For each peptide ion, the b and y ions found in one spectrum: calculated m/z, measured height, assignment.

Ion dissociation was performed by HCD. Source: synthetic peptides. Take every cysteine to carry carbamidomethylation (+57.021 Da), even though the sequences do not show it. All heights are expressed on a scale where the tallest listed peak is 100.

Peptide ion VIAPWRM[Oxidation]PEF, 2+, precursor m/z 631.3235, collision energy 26
peak 166.086 I=11 [y1]
peak 213.160 I=49 [b2]
peak 284.197 I=26 [b3]
peak 392.182 I=11 [y3]
peak 484.263 I=1 [b8^2+]
peak 489.729 I=100 [y7^2+]
peak 525.247 I=63 [y8^2+]
peak 548.784 I=7 [b9^2+]
peak 567.329 I=1 [b5]
peak 695.318 I=5 [y5]
peak 870.465 I=9 [b7]
peak 881.397 I=8 [y6]
peak 978.450 I=75 [y7]
peak 1049.487 I=52 [y8]
peak 1096.561 I=2 [b9]
peak 1162.571 I=2 [y9]

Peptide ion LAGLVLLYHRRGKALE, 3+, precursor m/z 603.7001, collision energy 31
peak 148.060 I=4 [y1]
peak 185.128 I=17 [b2]
peak 242.150 I=10 [b3]
peak 261.145 I=1 [y2]
peak 355.234 I=2 [b4]
peak 454.302 I=1 [b5]
peak 483.783 I=1 [y8^2+]
peak 517.298 I=1 [y5]
peak 565.315 I=1 [y9^2+]
peak 621.857 I=3 [y10^2+]
peak 673.399 I=1 [y6]
peak 678.399 I=15 [y11^2+]
peak 727.933 I=27 [y12^2+]
peak 739.459 I=2 [b13^2+]
peak 774.978 I=1 [b14^2+]
peak 784.475 I=7 [y13^2+]
peak 812.986 I=100 [y14^2+]
peak 831.520 I=1 [b15^2+]
peak 848.504 I=56 [y15^2+]

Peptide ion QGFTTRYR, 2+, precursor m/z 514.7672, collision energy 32
peak 175.119 I=100 [y1]
peak 186.087 I=34 [b2]
peak 333.156 I=27 [b3]
peak 338.182 I=49 [y2]
peak 422.227 I=21 [y6^2+]
peak 450.738 I=28 [y7^2+]
peak 595.331 I=9 [y4]
peak 691.352 I=27 [b6]
peak 696.379 I=23 [y5]
peak 843.447 I=19 [y6]
peak 854.416 I=32 [b7]
peak 900.469 I=17 [y7]

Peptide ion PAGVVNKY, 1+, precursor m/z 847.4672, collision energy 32
peak 169.097 I=8 [b2]
peak 226.119 I=53 [b3]
peak 310.176 I=13 [y2]
peak 325.187 I=100 [b4]
peak 424.255 I=39 [b5]
peak 523.287 I=19 [y4]
peak 538.298 I=19 [b6]
peak 666.393 I=27 [b7]
peak 679.377 I=11 [y6]

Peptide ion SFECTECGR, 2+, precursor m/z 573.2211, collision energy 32
peak 175.119 I=4 [y1]
peak 232.140 I=12 [y2]
peak 235.108 I=46 [b2]
peak 311.634 I=2 [y5^2+]
peak 364.150 I=9 [b3]
peak 391.650 I=6 [y6^2+]
peak 392.171 I=28 [y3]
peak 456.171 I=1 [y7^2+]
peak 521.214 I=24 [y4]
peak 529.705 I=2 [y8^2+]
peak 622.261 I=54 [y5]
peak 782.292 I=84 [y6]
peak 911.335 I=100 [y7]
peak 1058.403 I=1 [y8]

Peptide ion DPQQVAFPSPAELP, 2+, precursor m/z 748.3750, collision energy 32
peak 116.071 I=93 [y1]
peak 213.087 I=10 [b2]
peak 229.155 I=34 [y2]
peak 341.146 I=6 [b3]
peak 429.234 I=5 [y4]
peak 469.204 I=35 [b4]
peak 568.273 I=55 [b5]
peak 639.310 I=78 [b6]
peak 786.378 I=100 [b7]
peak 970.463 I=27 [b9]
peak 1267.595 I=6 [b12]

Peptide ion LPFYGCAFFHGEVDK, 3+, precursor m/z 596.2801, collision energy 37
peak 147.113 I=76 [y1]
peak 211.144 I=47 [b2]
peak 262.140 I=68 [y2]
peak 342.669 I=20 [y6^2+]
peak 358.213 I=10 [b3]
peak 361.208 I=32 [y3]
peak 416.203 I=9 [y7^2+]
peak 490.251 I=11 [y4]
peak 525.256 I=9 [y9^2+]
peak 547.272 I=97 [y5]
peak 605.271 I=40 [y10^2+]
peak 633.782 I=50 [y11^2+]
peak 684.331 I=100 [y6]
peak 715.314 I=49 [y12^2+]
peak 788.848 I=13 [y13^2+]
peak 831.400 I=67 [y7]
peak 978.468 I=67 [y8]
peak 1049.505 I=58 [y9]
peak 1209.536 I=11 [y10]
peak 1266.557 I=68 [y11]
peak 1429.620 I=11 [y12]

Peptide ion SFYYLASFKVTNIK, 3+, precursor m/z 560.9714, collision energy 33
peak 147.113 I=39 [y1]
peak 235.108 I=97 [b2]
peak 260.197 I=15 [y2]
peak 351.729 I=5 [y6^2+]
peak 374.240 I=14 [y3]
peak 398.171 I=14 [b3]
peak 425.263 I=7 [y7^2+]
peak 468.779 I=27 [y8^2+]
peak 475.287 I=32 [y4]
peak 504.298 I=60 [y9^2+]
peak 560.840 I=100 [y10^2+]
peak 574.356 I=38 [y5]
peak 642.372 I=93 [y11^2+]
peak 702.451 I=29 [y6]
peak 723.903 I=100 [y12^2+]
peak 745.356 I=2 [b6]
peak 849.519 I=24 [y7]
peak 936.551 I=53 [y8]
peak 1007.588 I=69 [y9]
peak 1120.672 I=38 [y10]
peak 1283.736 I=4 [y11]